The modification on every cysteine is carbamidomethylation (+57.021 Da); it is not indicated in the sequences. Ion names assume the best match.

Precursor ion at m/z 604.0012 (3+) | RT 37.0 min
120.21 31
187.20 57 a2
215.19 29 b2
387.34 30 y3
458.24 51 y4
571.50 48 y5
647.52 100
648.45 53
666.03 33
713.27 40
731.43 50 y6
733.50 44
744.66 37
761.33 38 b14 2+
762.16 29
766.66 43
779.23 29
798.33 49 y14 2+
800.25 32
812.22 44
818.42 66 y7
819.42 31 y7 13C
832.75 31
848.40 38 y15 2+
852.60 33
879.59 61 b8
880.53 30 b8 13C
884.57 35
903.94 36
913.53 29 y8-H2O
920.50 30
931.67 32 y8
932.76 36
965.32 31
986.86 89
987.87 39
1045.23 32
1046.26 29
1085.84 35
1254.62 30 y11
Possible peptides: {"DVVNKPLLISCLAPDR": "99%"}
PTMs: only the fixed ones
Elemental formula: C79H136N22O24S
Calculated mass: 1808.9819 Da
Mass error: -0.0 ppm
Explained intensity: 41%
Bond coverage: 10 of 15
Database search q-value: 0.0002
Neutral mass: 1808.982 Da
Residues the ladder does not order: V3-K5, P6-L8, D15-R16

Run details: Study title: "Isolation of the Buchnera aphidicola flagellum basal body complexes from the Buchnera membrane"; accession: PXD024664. In terms of species, the sample is from Buchnera aphidicola str. APS (Acyrthosiphon pisum). Buchnera cells isolated from pea aphids, lysed (lysozyme, EDTA, Triton, DNase), pH 10, 5000g spins, 30,000g pellet in TET buffer; SDS-PAGE bands excised; C18 nanoLC-MS/MS on Orbitrap Fusion, HCD; SEQUEST/Proteome Discoverer. Sample details: strain: APS (symbiont of Acyrthosiphon pisum); material: Buchnera cells isolated from pea aphids; host: Acyrthosiphon pisum line LSR1, 4th instar. The peptides result from digestion with trypsin. The spectra were recorded on Orbitrap Fusion. The fragment scans are low resolution (about ±0.5 m/z).